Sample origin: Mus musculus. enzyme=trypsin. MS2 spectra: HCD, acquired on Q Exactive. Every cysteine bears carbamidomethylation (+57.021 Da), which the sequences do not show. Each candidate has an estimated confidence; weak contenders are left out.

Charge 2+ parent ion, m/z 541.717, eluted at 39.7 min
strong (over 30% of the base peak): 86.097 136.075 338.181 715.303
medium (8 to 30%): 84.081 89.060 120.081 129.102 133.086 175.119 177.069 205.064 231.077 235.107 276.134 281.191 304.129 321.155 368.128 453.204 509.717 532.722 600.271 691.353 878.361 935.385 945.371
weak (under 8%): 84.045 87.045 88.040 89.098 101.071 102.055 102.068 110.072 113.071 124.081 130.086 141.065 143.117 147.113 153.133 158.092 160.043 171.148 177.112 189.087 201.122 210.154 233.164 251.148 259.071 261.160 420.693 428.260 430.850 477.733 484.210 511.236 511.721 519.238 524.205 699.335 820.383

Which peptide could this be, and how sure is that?
M[Oxidation]GYDFDYR
Confidence in the match: 99%

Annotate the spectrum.
175.12: y1, 338.18: y2, 453.20: y3, 600.27: y4, 715.30: y5, 878.36: y6, 935.39: y7, 205.06: b2, 368.13: b3, 158.09: y1-17, 321.16: y2-17, 141.07: b2-64, 304.13: b3-64, 177.07: a2, 509.72: parent-64(2+), 88.04: imm(D), 120.08: imm(F), 136.08: imm(Y)

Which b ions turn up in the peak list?
b2 and b3.